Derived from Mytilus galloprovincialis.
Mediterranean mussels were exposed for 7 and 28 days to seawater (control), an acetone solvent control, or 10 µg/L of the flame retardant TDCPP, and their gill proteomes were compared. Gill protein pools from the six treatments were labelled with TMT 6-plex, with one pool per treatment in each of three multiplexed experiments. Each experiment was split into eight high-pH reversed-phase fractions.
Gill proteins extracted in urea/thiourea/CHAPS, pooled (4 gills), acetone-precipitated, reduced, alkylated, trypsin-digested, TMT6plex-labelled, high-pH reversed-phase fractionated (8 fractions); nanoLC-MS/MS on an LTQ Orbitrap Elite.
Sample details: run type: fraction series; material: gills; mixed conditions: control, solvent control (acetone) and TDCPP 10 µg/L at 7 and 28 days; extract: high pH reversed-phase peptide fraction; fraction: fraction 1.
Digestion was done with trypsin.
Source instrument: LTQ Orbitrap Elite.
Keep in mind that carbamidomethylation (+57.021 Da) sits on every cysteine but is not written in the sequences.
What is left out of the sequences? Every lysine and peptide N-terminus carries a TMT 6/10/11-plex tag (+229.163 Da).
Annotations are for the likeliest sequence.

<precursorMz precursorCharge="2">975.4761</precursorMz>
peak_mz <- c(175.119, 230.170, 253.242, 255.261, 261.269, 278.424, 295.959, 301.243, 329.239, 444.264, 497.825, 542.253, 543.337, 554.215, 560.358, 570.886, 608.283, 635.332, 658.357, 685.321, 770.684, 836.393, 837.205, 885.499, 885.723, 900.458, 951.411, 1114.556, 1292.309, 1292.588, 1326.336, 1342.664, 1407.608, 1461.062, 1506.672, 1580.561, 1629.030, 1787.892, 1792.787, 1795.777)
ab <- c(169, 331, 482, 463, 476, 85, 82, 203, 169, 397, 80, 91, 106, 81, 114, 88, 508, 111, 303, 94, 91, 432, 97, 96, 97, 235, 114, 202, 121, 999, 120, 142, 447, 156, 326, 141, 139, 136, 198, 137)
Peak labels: 175.12 is y1; 230.17 is tag ion; 301.24 is a1; 329.24 is b1; 444.26 is b2; 543.34 is b3; 608.28 is y5; 658.36 is b4; 836.39 is y7; 900.46 is b7; 951.41 is y8; 1114.56 is b9; 1292.59 is y12; 1342.66 is b11; 1407.61 is y13; 1506.67 is y14
ID: VDVN[+0.9840]GNAVDIDMTNSR
Conf.: high, 99%
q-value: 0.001; Measured neutral mass: 1948.938 Da